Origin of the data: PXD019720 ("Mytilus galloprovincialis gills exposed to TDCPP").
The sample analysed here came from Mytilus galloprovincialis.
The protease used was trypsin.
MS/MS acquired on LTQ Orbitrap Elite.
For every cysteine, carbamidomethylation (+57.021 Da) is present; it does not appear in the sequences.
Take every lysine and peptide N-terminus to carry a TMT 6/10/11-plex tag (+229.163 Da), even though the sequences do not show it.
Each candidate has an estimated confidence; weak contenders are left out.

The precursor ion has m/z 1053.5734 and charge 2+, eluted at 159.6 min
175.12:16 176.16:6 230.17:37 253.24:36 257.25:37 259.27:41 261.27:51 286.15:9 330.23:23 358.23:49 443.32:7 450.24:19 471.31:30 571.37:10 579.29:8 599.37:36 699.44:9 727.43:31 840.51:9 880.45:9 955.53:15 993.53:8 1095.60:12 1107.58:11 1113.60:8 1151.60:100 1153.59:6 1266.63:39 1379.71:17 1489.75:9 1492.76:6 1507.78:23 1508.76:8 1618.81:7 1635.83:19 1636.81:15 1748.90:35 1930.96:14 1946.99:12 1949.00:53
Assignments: [(175.12, "y1"), (450.24, "y3"), (579.29, "y4"), (880.45, "y7"), (993.53, "y8"), (1151.60, "y10"), (1266.63, "y11"), (1379.71, "y12"), (1507.78, "y13"), (1635.83, "y14"), (1748.90, "y15"), (358.23, "b1"), (471.31, "b2"), (599.37, "b3"), (727.43, "b4"), (840.51, "b5"), (955.53, "b6"), (1113.60, "b8"), (286.15, "y2-NH3"), (1489.75, "y13-H2O"), (1618.81, "y14-NH3"), (1095.60, "b8-H2O"), (330.23, "a1"), (443.32, "a2"), (571.37, "a3"), (699.44, "a4"), (230.17, "intact tag")]
Suggested sequence: QLQQIDGTLSTIEFQR
ID confidence: 99%
Mods: only the fixed ones | Elemental formula: C89[13C]4H153N24[15N]O30 | Explained intensity: 67% | Backbone bonds with an ion: 11 of 15 | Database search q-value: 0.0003 | Species: Mytilus galloprovincialis | Neutral mass: 2105.132 Da